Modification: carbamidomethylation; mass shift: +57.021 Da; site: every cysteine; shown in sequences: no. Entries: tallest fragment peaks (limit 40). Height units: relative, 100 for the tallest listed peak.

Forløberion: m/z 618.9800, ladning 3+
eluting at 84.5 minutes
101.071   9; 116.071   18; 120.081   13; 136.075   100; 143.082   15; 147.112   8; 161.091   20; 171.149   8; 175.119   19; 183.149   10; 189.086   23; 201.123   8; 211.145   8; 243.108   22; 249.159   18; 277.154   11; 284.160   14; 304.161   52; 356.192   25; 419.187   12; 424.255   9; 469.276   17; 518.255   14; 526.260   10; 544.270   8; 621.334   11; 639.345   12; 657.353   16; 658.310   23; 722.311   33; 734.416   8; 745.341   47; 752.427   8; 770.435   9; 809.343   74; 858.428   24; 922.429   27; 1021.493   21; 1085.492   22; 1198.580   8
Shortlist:
* STIGGQILYLSGM[Oxidation]VDER	99%
Modifications: oxidation on M13; Calculated monoisotopic mass: 1853.9193 Da; Precursor error: -0.6 ppm; Precursor neutral mass: 1853.918 Da; Stretches of unproven order: S1-T2, I3-Q6, G12-M13
Fragment assignments: 101.071 (Imm-Q), 136.075 (Imm-Y), 161.091 (a2), 175.119 (y1), 189.086 (b2), 201.123 (int(LS)), 243.108 (int(GGQ)), 249.159 (int(LY-CO)), 277.154 (int(LY)), 284.160 (b3-H2O), 304.161 (y2), 356.192 (int(IGGQ)), 419.187 (y3), 518.255 (y4), 526.260 (b6-H2O), 544.270 (b6), 639.345 (b7-H2O), 657.353 (b7), 658.310 (y6-CH4SO), 722.311 (y6), 745.341 (y7-CH4SO), 752.427 (b8-H2O), 770.435 (b8), 809.343 (y7), 858.428 (y8-CH4SO), 922.429 (y8), 1021.493 (y9-CH4SO), 1085.492 (y9), 1198.580 (y10)

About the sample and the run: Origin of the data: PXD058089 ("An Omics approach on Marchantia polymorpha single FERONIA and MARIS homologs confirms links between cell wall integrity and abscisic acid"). Biological source: Marchantia polymorpha. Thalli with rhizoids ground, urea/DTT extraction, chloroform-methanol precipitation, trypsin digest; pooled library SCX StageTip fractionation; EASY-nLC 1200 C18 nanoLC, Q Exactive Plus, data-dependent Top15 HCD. Sample conditions: run type: fraction series; material: thallus with rhizoids; pooled conditions: Tak-1, Tak-2, Mpfer-1, Mpmri-1; extract: strong cation exchange fractionation; fraction: SCX fraction 7. Proteins were digested with trypsin. For these measurements the instrument was Q Exactive Plus and fragmentation was done by HCD.